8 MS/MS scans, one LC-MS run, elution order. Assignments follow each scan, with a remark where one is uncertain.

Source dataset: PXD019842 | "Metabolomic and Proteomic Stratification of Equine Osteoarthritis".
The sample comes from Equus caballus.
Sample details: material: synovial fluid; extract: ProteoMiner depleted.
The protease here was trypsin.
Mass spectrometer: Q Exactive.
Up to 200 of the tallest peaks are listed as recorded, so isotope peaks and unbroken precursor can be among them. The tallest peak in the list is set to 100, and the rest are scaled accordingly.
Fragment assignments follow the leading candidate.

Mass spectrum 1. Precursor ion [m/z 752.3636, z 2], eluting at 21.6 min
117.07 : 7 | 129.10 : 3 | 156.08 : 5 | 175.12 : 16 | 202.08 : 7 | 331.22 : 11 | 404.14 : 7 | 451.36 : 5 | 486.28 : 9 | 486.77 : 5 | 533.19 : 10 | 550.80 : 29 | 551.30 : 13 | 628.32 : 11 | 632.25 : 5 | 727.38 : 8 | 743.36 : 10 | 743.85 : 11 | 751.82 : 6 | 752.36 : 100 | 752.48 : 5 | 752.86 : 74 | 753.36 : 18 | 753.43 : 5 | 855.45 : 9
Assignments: y1 175.12 | y2 331.22 | y8²⁺ 486.28 | y9²⁺ 550.80 | b2 202.08 | b4 404.14 | b5 533.19 | b6 632.25 | y5-NH3 628.32 | y6-NH3 727.38 | y7-NH3 855.45 | a1 117.07 | precursor-H2O²⁺ 743.36 | precursor-NH3²⁺ 743.85 | precursor²⁺ 752.36 | y8²⁺ iso1 486.77 | y9²⁺ iso1 551.30 | precursor²⁺ iso1 752.86 | precursor²⁺ iso2 753.36
Peptide: [Carbamidomethyl]-SGSDEVQVGQERR (prob. 75%)
Observed mass: 1502.713 Da

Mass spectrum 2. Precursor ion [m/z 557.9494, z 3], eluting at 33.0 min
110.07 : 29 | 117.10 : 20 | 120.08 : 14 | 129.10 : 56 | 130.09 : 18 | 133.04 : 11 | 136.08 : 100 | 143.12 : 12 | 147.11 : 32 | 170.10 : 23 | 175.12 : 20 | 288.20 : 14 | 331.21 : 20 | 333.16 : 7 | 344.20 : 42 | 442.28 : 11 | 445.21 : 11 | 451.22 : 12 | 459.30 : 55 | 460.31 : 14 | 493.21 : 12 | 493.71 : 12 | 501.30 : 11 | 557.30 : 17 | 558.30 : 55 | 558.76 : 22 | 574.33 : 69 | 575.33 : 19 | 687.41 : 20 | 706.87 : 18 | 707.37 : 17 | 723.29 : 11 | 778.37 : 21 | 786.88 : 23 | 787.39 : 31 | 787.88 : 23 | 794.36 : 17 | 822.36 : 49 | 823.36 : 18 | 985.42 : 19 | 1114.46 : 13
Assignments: y1 147.11 | y4 459.30 | y5 574.33 | y6 687.41 | y11²⁺ 706.87 | y12²⁺ 786.88 | b6 822.36 | b7 985.42 | y1-H2O 129.10 | y1-NH3 130.09 | y4-NH3 442.28 | y12-NH3²⁺ 778.37 | a6 794.36 | imm. C(cam) 133.04 | imm. Y 136.08 | y4 iso1 460.31 | y5 iso1 575.33 | y11²⁺ iso1 707.37 | y12²⁺ iso1 787.39 | y12²⁺ iso2 787.88 | b6 iso1 823.36
Peptide: VC[Carbamidomethyl]NRYEYLN[Deamidated]GRVK (prob. 99%)
Mods: carbamidomethylation on C2 and deamidation on N9
Formula: C72H114N22O22S
Theoretical neutral mass: 1670.8199 Da
Precursor mass error: +3.9 ppm
Intensity explained: 63%
Bond coverage: 7 of 12
Observed mass: 1670.826 Da
Stretches of unproven order: N3-E6, G10-V12

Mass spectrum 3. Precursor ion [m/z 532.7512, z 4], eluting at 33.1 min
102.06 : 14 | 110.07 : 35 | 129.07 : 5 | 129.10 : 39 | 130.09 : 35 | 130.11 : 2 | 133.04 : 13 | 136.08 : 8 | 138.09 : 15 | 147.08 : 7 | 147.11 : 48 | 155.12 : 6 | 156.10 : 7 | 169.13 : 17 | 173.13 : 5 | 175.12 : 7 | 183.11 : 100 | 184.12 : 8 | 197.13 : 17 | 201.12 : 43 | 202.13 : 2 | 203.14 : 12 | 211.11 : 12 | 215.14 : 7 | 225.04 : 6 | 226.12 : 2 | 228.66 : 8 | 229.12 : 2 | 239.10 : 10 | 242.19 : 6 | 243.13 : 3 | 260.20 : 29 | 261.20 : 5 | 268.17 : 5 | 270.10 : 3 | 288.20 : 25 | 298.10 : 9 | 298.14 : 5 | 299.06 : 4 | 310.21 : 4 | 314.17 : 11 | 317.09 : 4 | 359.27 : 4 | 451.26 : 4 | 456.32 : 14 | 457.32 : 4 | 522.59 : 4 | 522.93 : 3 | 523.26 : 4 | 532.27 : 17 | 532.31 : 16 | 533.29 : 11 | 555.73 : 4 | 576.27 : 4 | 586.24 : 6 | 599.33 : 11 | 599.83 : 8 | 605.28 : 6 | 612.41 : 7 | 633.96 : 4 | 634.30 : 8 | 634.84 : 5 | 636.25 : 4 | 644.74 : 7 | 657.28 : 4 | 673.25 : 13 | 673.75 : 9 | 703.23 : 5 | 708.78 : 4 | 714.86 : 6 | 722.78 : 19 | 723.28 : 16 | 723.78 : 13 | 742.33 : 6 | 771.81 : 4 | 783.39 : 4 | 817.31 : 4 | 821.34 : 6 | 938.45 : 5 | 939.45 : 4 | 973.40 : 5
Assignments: y1 147.11 | y2 260.20 | y3 359.27 | y4 456.32 | y4²⁺ 228.66 | y6 612.41 | y11²⁺ 599.33 | y12²⁺ 634.84 | y13²⁺ 714.86 | y14²⁺ 783.39 | y14³⁺ 522.59 | y17³⁺ 633.96 | b2 229.12 | y1-H2O 129.10 | y1-NH3 130.09 | y2-H2O 242.19 | b2-H2O 211.11 | b3-H2O 298.14 | a1 102.06 | a2 201.12 | PVL internal 310.21 | PC[Carbamidomethyl]RGN[Deamidated] internal 586.24 | imm. H 110.07 | imm. C(cam) 133.04 | y1-H2O iso1 130.11 | a2 iso1 202.13 | y2 iso1 261.20 | y4 iso1 457.32 | y14³⁺ iso1 522.93 | y14³⁺ iso2 523.26 | y11²⁺ iso1 599.83 | y17³⁺ iso1 634.30
Peptide: EVSSC[Carbamidomethyl]HC[Carbamidomethyl]APC[Carbamidomethyl]RGN[Deamidated]GVPVLK (prob. 90%)
Mods: carbamidomethylation on C5, carbamidomethylation on C7, carbamidomethylation on C10 and deamidation on N13
Formula: C86H142N28O29S3
Theoretical neutral mass: 2126.9660 Da
Precursor mass error: +4.6 ppm
Intensity explained: 45%
Bond coverage: 10 of 18
Observed mass: 2126.976 Da
Stretches of unproven order: E1-V2, S3-C5, P9-N13, G14-V15

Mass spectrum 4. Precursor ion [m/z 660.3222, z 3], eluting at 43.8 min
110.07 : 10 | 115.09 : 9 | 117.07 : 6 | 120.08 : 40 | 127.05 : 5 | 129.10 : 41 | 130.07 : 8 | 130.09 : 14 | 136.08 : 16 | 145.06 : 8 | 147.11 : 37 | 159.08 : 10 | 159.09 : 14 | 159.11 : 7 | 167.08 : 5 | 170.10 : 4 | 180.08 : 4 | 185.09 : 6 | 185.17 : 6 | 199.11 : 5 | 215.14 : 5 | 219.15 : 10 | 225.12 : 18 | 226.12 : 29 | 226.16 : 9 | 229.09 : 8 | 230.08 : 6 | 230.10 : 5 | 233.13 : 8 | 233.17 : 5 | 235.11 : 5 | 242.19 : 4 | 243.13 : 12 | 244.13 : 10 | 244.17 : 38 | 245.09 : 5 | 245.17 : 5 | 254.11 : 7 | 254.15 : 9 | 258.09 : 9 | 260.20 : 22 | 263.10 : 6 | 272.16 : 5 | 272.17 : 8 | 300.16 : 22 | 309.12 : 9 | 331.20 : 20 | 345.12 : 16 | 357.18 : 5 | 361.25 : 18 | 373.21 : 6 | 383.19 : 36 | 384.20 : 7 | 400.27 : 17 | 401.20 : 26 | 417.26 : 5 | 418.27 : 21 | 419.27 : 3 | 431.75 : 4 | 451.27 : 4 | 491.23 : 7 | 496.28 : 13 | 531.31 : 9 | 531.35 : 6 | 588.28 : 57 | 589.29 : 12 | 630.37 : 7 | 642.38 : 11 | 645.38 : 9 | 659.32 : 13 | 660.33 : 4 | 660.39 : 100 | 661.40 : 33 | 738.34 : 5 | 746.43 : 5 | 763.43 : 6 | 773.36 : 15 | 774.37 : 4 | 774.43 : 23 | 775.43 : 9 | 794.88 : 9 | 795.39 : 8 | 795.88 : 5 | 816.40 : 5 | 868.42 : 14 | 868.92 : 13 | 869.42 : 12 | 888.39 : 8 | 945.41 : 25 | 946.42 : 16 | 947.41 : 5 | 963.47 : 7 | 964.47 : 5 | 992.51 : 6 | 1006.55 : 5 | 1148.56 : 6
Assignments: y1 147.11 | y2 244.17 | y3 331.20 | y4 491.23 | y5 588.28 | y7 773.36 | y8 888.39 | y9 945.41 | y13²⁺ 738.34 | y14²⁺ 794.88 | y15²⁺ 868.42 | b2 145.06 | b3 244.13 | b7 774.43 | y1-H2O 129.10 | y1-NH3 130.09 | y2-H2O 226.16 | b2-H2O 127.05 | b3-H2O 226.12 | a2 117.07 | a7 746.43 | SP-H2O internal 167.08 | SP internal 185.09 | N[Deamidated]N internal 230.08 | PC[Carbamidomethyl]-CO internal 230.10 | PC[Carbamidomethyl] internal 258.09 | PC[Carbamidomethyl]S internal 345.12 | FLR internal 417.26 | FLRN internal 531.31 | imm. F 120.08 | imm. Y 136.08 | y2 iso1 245.17 | y5 iso1 589.29 | y7 iso1 774.37 | b7 iso1 775.43 | y14²⁺ iso1 795.39 | y14²⁺ iso2 795.88 | y15²⁺ iso1 868.92 | y15²⁺ iso2 869.42 | y9 iso1 946.42 | y9 iso2 947.41
Peptide: GSVFLRNPYGN[Deamidated]NAPC[Carbamidomethyl]SPK (prob. 95%)
Mods: deamidation on N11 and carbamidomethylation on C15
Formula: C86H131N25O27S
Theoretical neutral mass: 1977.9367 Da
Precursor mass error: +4.1 ppm
Intensity explained: 48%
Bond coverage: 13 of 17
Observed mass: 1977.945 Da
Stretches of unproven order: G1-S2, R6-N7, P8-Y9, N12-A13

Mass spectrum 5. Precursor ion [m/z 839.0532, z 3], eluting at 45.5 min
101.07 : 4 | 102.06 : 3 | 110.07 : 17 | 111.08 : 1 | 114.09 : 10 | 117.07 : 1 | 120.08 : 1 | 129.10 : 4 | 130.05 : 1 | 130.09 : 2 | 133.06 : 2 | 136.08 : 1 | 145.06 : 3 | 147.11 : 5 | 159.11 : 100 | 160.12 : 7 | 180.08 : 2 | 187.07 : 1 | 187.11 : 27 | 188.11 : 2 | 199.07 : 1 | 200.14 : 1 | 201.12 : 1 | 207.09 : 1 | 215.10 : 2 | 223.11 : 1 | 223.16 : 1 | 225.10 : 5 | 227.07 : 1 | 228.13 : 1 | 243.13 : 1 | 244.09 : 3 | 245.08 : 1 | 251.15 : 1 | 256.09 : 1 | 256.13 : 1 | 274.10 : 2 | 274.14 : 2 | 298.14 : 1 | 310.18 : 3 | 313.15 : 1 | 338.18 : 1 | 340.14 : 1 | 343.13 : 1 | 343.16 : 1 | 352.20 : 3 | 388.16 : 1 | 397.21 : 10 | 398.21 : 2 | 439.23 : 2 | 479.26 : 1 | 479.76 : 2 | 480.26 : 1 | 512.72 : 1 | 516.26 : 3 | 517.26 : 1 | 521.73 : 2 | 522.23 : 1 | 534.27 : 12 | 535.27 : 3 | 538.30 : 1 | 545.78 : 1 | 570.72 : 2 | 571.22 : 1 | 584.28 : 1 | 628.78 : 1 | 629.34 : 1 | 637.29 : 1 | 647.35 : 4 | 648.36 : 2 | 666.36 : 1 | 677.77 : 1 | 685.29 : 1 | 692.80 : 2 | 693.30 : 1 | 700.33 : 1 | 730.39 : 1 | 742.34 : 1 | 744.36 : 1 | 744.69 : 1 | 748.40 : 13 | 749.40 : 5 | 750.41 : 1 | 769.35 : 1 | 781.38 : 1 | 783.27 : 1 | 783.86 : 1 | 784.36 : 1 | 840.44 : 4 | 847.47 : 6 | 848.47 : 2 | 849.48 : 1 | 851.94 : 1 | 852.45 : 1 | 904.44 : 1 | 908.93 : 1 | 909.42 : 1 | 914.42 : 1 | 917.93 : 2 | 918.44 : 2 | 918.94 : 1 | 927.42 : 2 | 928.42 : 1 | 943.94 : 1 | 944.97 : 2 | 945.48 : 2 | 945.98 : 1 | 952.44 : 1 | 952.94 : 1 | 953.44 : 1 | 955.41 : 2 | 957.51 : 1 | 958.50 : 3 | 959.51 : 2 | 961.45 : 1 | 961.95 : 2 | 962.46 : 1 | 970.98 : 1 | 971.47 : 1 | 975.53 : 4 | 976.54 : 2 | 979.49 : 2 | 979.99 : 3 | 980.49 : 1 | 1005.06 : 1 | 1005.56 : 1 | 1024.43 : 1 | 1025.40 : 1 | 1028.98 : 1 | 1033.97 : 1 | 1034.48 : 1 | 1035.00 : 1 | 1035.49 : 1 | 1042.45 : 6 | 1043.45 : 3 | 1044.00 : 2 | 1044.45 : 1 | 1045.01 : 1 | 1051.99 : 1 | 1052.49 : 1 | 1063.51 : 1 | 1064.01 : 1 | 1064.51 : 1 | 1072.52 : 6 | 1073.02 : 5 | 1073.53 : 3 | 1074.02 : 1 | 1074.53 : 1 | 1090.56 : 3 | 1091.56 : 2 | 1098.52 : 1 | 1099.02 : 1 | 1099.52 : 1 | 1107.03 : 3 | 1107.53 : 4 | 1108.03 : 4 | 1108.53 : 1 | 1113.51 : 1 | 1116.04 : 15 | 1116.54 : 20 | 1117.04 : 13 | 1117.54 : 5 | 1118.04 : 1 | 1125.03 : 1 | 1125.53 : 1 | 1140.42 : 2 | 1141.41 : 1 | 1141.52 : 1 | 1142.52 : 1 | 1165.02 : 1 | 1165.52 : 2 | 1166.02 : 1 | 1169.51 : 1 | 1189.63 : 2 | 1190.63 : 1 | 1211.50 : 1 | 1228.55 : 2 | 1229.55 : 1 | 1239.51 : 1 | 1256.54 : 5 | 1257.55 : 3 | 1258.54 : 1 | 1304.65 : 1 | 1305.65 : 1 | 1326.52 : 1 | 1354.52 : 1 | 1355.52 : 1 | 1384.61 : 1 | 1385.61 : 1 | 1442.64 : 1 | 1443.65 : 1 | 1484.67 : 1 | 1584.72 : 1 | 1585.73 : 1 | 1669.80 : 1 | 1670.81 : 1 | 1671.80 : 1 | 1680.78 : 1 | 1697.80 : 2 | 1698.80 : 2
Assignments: y1 147.11 | y2 310.18 | y3 397.21 | y4 534.27 | y5 647.35 | y6 748.40 | y7 847.47 | y8 975.53 | y9 1090.56 | y9²⁺ 545.78 | y10 1189.63 | y11 1304.65 | y14²⁺ 851.94 | y16²⁺ 944.97 | y20²⁺ 1165.02 | b2 187.11 | b3 274.14 | b11 1211.50 | b12 1326.52 | y1-H2O 129.10 | y1-NH3 130.09 | y4-H2O 516.26 | y5-H2O 629.34 | y6-H2O 730.39 | y8-H2O 957.51 | y8-NH3 958.50 | y8-H2O²⁺ 479.26 | y8-NH3²⁺ 479.76 | y17-H3PO4²⁺ 979.49 | y18-H3PO4²⁺ 1044.00 | y19-H3PO4²⁺ 1072.52 | y20-H3PO4²⁺ 1116.04 | b3-H2O 256.13 | b4-H2O 313.15 | b11-H3PO4 1113.51 | b12-H3PO4 1228.55 | b14-H3PO4 1442.64 | a2 159.11 | SG-CO internal 117.07 | SG internal 145.06 | GE internal 187.07 | QV-CO internal 200.14 | VT internal 201.12 | HS-H2O internal 207.09 | DV internal 215.10 | LH-CO internal 223.16 | HS internal 225.10 | ED-H2O internal 227.07 | QV internal 228.13 | LE internal 243.13 | DQ internal 244.09 | ED internal 245.08 | LH internal 251.15 | SGE-H2O internal 256.09 | SGE internal 274.10 | LHS internal 338.18 | VDQ internal 343.16 | TLH internal 352.20 | HSY internal 388.16 | TLHS internal 439.23 | imm. Q 101.07 | imm. E 102.06 | imm. H 110.07 | imm. Y 136.08 | imm. H iso1 111.08 | a2 iso1 160.12 | b2 iso1 188.11 | y3 iso1 398.21 | y8-NH3²⁺ iso1 480.26 | y4-H2O iso1 517.26 | y4 iso1 535.27 | y5 iso1 648.36 | y6 iso1 749.40 | y6 iso2 750.41 | y7 iso1 848.47 | y7 iso2 849.48 | y14²⁺ iso1 852.45 | y16²⁺ iso1 945.48 | y16²⁺ iso2 945.98 | y8-NH3 iso1 959.51 | y8 iso1 976.54 | y17-H3PO4²⁺ iso1 979.99 | y17-H3PO4²⁺ iso2 980.49 | y19-H3PO4²⁺ iso1 1073.02 | y19-H3PO4²⁺ iso2 1073.53 | y19-H3PO4²⁺ iso3 1074.02 | y9 iso1 1091.56 | y20-H3PO4²⁺ iso1 1116.54 | y20-H3PO4²⁺ iso2 1117.04 | y20-H3PO4²⁺ iso3 1117.54 | y20²⁺ iso1 1165.52 | y20²⁺ iso2 1166.02 | y10 iso1 1190.63 | b12-H3PO4 iso1 1229.55 | y11 iso1 1305.65 | b14-H3PO4 iso1 1443.65
Peptide: SVSGES[Phospho]GERLEDVDQVTLHSYK (prob. 98%)
Mods: phosphorylation on S6
Formula: C102H164N29O43P
Theoretical neutral mass: 2514.1275 Da
Precursor mass error: +4.1 ppm
Intensity explained: 74%
Bond coverage: 15 of 21
Observed mass: 2514.138 Da
Stretches of unproven order: S1-V2, G4-S6, G7-E8, R9-E11

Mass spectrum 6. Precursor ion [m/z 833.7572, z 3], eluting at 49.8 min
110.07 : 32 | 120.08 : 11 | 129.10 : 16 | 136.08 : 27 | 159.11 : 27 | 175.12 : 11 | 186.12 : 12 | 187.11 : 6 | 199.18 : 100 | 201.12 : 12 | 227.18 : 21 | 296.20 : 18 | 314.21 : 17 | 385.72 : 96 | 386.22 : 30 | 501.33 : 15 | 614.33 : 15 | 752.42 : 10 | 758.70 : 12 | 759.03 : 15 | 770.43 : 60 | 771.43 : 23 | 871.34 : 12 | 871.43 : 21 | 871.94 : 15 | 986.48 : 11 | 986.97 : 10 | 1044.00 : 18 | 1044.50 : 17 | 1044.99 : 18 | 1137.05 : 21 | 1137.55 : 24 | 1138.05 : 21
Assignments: y1 175.12 | y4 501.33 | y7 770.43 | y7²⁺ 385.72 | y15²⁺ 871.43 | y17²⁺ 986.48 | y18²⁺ 1044.00 | y20²⁺ 1137.05 | b2 227.18 | b3 314.21 | y7-H2O 752.42 | b3-H2O 296.20 | a2 199.18 | SV-CO internal 159.11 | SV internal 187.11 | IS internal 201.12 | imm. H 110.07 | imm. Y 136.08 | y7²⁺ iso1 386.22 | y7 iso1 771.43 | y15²⁺ iso1 871.94 | y17²⁺ iso1 986.97 | y18²⁺ iso1 1044.50 | y18²⁺ iso2 1044.99 | y20²⁺ iso1 1137.55 | y20²⁺ iso2 1138.05
Peptide: LISVDTEHSDIYLQN[Deamidated]GPDRIGR (prob. 90%)
Mods: deamidation on N15
Formula: C107H171N31O38
Theoretical neutral mass: 2498.2401 Da
Precursor mass error: +3.9 ppm
Intensity explained: 88%
Bond coverage: 8 of 21
Observed mass: 2498.250 Da
Stretches of unproven order: T6-E7, H8-N15, G16-D18, R19-G21

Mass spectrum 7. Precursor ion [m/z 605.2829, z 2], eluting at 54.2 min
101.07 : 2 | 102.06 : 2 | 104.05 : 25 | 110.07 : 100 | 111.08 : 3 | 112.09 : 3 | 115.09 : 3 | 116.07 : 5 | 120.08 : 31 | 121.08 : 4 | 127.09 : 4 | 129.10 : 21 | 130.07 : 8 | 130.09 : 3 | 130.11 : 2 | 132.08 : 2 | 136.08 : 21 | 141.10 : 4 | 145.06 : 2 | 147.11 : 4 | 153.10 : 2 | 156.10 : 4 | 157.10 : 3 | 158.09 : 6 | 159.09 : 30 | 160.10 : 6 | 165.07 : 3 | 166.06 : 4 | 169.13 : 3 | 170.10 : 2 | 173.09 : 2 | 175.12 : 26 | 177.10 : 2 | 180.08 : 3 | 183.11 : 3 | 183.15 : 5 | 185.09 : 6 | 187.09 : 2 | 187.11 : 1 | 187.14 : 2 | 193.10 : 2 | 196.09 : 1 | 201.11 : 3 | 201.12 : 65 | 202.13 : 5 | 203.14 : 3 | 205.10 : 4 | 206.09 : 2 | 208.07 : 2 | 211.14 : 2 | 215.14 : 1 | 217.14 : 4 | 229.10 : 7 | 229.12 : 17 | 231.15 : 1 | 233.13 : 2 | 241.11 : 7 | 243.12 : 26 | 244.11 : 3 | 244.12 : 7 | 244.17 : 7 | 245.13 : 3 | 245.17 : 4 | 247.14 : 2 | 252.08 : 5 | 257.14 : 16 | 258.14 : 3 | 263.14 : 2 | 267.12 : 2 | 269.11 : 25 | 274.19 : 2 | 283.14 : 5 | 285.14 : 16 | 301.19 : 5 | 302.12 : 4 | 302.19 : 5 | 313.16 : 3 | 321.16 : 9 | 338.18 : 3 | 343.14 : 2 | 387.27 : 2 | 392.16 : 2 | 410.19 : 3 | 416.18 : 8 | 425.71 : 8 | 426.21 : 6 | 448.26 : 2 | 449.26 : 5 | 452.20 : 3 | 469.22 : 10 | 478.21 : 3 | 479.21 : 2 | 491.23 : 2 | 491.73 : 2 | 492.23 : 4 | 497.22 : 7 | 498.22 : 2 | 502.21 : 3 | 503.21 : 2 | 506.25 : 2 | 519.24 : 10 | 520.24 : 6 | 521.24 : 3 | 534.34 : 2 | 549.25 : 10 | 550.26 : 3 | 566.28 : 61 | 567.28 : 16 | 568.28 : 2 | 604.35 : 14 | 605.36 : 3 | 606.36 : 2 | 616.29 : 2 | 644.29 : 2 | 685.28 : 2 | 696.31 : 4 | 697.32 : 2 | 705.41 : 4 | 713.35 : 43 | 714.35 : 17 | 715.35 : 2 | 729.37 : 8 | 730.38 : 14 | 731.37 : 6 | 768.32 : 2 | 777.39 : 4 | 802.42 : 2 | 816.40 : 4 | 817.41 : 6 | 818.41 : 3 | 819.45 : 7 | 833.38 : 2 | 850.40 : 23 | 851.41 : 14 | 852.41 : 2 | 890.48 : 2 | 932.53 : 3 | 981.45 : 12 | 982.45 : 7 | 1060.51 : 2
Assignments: y1 175.12 | y2 338.18 | y3 469.22 | y4 566.28 | y5 713.35 | y6 850.40 | y6²⁺ 425.71 | y7 981.45 | y7²⁺ 491.23 | b2 229.12 | b4 497.22 | b5 644.29 | y1-NH3 158.09 | y2-NH3 321.16 | y3-NH3 452.20 | y4-NH3 549.25 | y5-NH3 696.31 | y6-NH3 833.38 | a2 201.12 | a5 616.29 | PM-CO internal 201.11 | FP-CO internal 217.14 | PM internal 229.10 | MH-CO internal 241.11 | FP internal 245.13 | HF-CO internal 257.14 | MH internal 269.11 | HF internal 285.14 | PMY internal 392.16 | MHF internal 416.18 | imm. M 104.05 | imm. H 110.07 | imm. R-NH3 112.09 | imm. F 120.08 | imm. Y 136.08 | imm. H iso1 111.08 | imm. F iso1 121.08 | a2 iso1 202.13 | HF-CO internal iso1 258.14 | y6²⁺ iso1 426.21 | y7²⁺ iso1 491.73 | b4 iso1 498.22 | y4-NH3 iso1 550.26 | y4 iso1 567.28 | y4 iso2 568.28 | y5-NH3 iso1 697.32 | y5 iso1 714.35 | y5 iso2 715.35 | y6 iso1 851.41 | y6 iso2 852.41 | y7 iso1 982.45
Peptide: N[Deamidated]IMHFPMYR (prob. 98%)
Mods: deamidation on N1
Formula: C55H80N14O13S2
Theoretical neutral mass: 1208.5471 Da
Precursor mass error: +3.4 ppm
Intensity explained: 64%
Bond coverage: 7 of 8
Observed mass: 1208.551 Da
Stretches of unproven order: N1-I2

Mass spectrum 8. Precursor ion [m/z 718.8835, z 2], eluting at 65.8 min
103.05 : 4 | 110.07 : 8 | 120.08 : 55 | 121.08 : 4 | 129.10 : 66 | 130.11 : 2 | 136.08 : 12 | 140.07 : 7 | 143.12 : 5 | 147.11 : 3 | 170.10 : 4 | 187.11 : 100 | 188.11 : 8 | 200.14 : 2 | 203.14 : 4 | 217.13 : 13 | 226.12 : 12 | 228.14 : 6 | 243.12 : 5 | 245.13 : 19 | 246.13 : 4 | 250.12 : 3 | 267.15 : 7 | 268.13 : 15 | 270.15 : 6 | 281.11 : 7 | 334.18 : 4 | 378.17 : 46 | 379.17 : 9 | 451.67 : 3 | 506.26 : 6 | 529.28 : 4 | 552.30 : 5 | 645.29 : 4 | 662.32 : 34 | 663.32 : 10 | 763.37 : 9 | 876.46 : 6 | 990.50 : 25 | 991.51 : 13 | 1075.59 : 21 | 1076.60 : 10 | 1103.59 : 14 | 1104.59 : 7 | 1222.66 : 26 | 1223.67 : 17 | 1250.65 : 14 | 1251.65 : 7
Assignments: y2 187.11 | y3 334.18 | b6 763.37 | b7 876.46 | b8 990.50 | b9 1103.59 | b9²⁺ 552.30 | b10 1250.65 | a2 250.12 | a9 1075.59 | a10 1222.66 | IN-CO internal 200.14 | FP-CO internal 217.13 | IN internal 228.14 | FP internal 245.13 | imm. F 120.08 | imm. Y 136.08 | imm. F iso1 121.08 | y2 iso1 188.11 | FP internal iso1 246.13 | b8 iso1 991.51 | a9 iso1 1076.60 | b9 iso1 1104.59 | a10 iso1 1223.67 | b10 iso1 1251.65
Peptide: NYRIDTINLFPA (prob. 99%)
Mods: none
Formula: C66H101N17O19
Theoretical neutral mass: 1435.7460 Da
Precursor mass error: +4.5 ppm
Intensity explained: 60%
Bond coverage: 5 of 11
Observed mass: 1435.752 Da
Stretches of unproven order: N1-T6, P11-A12